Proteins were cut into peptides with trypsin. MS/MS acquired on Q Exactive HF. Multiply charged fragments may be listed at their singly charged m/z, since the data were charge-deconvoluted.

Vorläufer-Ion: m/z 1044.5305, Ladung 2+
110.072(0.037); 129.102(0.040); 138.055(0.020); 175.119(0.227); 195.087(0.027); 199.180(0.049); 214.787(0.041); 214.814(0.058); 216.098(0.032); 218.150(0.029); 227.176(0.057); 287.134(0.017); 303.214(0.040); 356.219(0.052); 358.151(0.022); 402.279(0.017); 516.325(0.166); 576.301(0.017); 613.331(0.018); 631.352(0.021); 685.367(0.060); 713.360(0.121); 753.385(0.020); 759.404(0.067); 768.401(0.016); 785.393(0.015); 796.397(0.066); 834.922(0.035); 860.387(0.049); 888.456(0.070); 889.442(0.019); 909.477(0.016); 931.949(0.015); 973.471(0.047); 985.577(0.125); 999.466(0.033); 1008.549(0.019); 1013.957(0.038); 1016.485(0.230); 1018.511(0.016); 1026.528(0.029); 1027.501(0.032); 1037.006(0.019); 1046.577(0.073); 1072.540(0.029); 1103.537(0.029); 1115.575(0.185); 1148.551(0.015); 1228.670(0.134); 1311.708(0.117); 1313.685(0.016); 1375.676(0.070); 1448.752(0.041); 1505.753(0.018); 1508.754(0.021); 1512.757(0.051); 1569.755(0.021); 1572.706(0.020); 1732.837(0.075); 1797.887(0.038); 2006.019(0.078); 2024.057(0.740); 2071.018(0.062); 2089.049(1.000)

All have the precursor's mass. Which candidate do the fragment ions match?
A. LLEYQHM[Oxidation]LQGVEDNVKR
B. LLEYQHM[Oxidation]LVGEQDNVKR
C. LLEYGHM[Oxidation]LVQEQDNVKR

LLEYGHM[Oxidation]LVQEQDNVKR, candidate C. Totals of matched b and y ions: 11 for A, 13 for B and 22 for C.

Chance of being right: 0.99
Matched peaks: [(175.119, "y_1"), (1115.575, "y_9"), (516.325, "y_4"), (1228.670, "y_10"), (713.360, "b_6"), (1732.837, "y_14"), (1375.676, "y_11"), (888.456, "y_7"), (759.404, "y_6"), (796.397, "b_7-CH4SO"), (685.367, "a_6"), (227.176, "b_2"), (356.219, "b_3"), (1512.757, "y_12"), (199.180, "a_2"), (860.387, "b_7"), (973.471, "b_8"), (1448.752, "y_12-CH4SO"), (303.214, "y_2"), (1797.887, "y_15-CH4SO"), (110.072, "H immonium"), (999.466, "y_8-NH3"), (1072.540, "b_9"), (358.151, "internal YGH"), (631.352, "y_5"), (1569.755, "y_13"), (1572.706, "b_13"), (1008.549, "b_9-CH4SO"), (613.331, "y_5-H2O"), (576.301, "b_5"), (402.279, "y_3"), (909.477, "b_8-CH4SO"), (785.393, "y_13++")]